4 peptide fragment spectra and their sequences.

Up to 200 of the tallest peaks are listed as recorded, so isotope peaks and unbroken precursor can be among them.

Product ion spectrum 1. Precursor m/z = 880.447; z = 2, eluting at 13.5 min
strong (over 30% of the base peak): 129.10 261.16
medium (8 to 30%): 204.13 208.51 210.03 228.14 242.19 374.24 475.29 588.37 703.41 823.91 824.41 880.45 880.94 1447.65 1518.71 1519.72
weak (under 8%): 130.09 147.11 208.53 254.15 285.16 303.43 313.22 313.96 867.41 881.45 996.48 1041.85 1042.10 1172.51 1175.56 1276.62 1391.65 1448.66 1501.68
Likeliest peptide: IKAGGGTNNEDDLTLGGK (almost certain)
Assigned peaks: y1 (147.11); y2 (204.13); y3 (261.16); y4 (374.24); y5 (475.29); y6 (588.37); y7 (703.41); y11 (1175.56); y15 (1447.65); y16 (1518.71); y17^2+ (823.91); b2 (242.19); b3 (313.22); b12 (1172.51); y1-18 (129.10); y1-17 (130.09); y16-17 (1501.68); precursor^2+ (880.45); LGG internal (228.14); y17^2+ isotope (824.41); precursor^2+ isotope (880.94); precursor^2+ 2nd isotope (881.45); y15 isotope (1448.66); y16 isotope (1519.72)

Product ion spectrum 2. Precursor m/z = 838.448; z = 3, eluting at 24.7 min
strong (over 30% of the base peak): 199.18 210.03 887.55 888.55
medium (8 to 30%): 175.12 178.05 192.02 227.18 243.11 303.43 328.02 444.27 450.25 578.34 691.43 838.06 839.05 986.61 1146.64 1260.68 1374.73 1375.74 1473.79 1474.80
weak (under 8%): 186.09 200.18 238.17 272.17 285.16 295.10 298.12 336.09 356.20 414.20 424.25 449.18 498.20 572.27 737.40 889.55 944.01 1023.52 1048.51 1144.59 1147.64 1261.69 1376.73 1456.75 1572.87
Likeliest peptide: LIGNASANAEVVNNC[Carbamidomethyl]VPVLKQFR (almost certain)
Assigned peaks: y1 (175.12); y3 (450.25); y4 (578.34); y5 (691.43); y7 (887.55); y7^2+ (444.27); y8 (986.61); y9 (1146.64); y10 (1260.68); y11 (1374.73); y12 (1473.79); y12^2+ (737.40); y13 (1572.87); y16^2+ (944.01); b2 (227.18); y12-17 (1456.75); b11-17 (1023.52); a2 (199.18); NA internal (186.09); GNA internal (243.11); IGN internal (285.16); IGNA internal (356.20); NAEV internal (414.20); a2 isotope (200.18); y7 isotope (888.55); y7 2nd isotope (889.55); y9 isotope (1147.64); y10 isotope (1261.69); y11 isotope (1375.74); y11 2nd isotope (1376.73); y12 isotope (1474.80)

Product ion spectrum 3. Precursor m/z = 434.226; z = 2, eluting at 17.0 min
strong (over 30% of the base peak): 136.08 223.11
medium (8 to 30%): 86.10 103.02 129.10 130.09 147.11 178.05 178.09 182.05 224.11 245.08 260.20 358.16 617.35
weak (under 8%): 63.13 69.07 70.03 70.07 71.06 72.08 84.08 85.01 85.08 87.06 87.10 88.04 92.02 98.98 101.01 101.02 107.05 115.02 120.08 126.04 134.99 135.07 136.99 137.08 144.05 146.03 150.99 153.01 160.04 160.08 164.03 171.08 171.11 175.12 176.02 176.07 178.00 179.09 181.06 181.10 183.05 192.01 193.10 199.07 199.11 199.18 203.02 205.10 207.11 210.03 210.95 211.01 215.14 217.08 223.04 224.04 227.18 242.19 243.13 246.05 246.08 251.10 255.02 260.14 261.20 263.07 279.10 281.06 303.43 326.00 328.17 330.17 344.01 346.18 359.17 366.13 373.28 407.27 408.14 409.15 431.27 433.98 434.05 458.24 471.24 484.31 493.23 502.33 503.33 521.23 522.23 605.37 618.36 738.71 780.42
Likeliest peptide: SYDEIIK (almost certain)
Assigned peaks: y1 (147.11); y2 (260.20); y3 (373.28); y4 (502.33); y5 (617.35); y6 (780.42); b2 (251.10); b3 (366.13); y1-18 (129.10); y1-17 (130.09); y2-18 (242.19); y4-18 (484.31); a2 (223.11); II-28 internal (199.18); EI-28 internal (215.14); DE-28 internal (217.08); II internal (227.18); EI internal (243.13); DE internal (245.08); YD internal (279.10); DEI internal (358.16); YDE internal (408.14); DEII internal (471.24); YDEI internal (521.23); immonium K-17 (84.08); immonium L/I (86.10); immonium D (88.04); immonium Y (136.08); immonium K-17 isotope (85.08); immonium L/I isotope (87.10); immonium Y isotope (137.08); a2 isotope (224.11); DE internal isotope (246.08); y2 isotope (261.20); DEI internal isotope (359.17); YDE internal isotope (409.15); y4 isotope (503.33); YDEI internal isotope (522.23); y5 isotope (618.36)

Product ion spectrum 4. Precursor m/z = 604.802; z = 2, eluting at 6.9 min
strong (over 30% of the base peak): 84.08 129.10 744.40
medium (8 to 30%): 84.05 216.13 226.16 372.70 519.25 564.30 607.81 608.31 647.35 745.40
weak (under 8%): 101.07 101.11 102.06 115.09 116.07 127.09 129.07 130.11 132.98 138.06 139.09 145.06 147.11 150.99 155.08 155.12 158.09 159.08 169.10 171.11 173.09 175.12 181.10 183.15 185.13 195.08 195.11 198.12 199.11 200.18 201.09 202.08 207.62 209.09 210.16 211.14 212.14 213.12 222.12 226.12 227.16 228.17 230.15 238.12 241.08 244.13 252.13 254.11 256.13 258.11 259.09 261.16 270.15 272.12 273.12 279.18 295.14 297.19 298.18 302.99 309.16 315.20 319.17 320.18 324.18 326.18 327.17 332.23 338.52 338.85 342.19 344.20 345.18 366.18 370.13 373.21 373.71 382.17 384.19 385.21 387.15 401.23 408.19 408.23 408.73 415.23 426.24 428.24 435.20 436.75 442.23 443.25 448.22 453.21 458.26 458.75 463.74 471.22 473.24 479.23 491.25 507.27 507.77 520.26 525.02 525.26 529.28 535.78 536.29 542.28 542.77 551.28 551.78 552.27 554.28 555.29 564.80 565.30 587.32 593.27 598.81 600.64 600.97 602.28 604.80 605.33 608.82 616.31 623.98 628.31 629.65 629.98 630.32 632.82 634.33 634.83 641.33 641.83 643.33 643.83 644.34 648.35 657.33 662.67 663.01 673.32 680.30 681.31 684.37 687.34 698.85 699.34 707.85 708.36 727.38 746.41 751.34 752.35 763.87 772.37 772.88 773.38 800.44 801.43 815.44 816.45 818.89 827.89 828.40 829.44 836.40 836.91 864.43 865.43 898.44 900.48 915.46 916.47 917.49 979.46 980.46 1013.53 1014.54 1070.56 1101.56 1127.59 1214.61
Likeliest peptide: TKDLASNAM[Oxidation]NK (highly likely)
Assigned peaks: y1 (147.11); y2 (261.16); y3 (408.19); y4 (479.23); y5 (593.27); y6 (680.30); y7 (751.34); y8 (864.43); y9 (979.46); y10^2+ (554.28); b2 (230.15); b3 (345.18); b4 (458.26); y1-18 (129.10); y2-17 (244.13); y3-64 (344.20); y4-64 (415.23); y6-64 (616.31); y7-64 (687.34); y9-64 (915.46); b2-18 (212.14); b2-17 (213.12); b3-18 (327.17); precursor^2+ (604.80); immonium K-17 (84.08); immonium K (101.11); y1-18 isotope (130.11); y6 isotope (681.31); y7 isotope (752.35); y8 isotope (865.43); y9 isotope (980.46)

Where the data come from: Cleaved with trypsin. The instrument was Q Exactive HF, and the fragmentation method was HCD.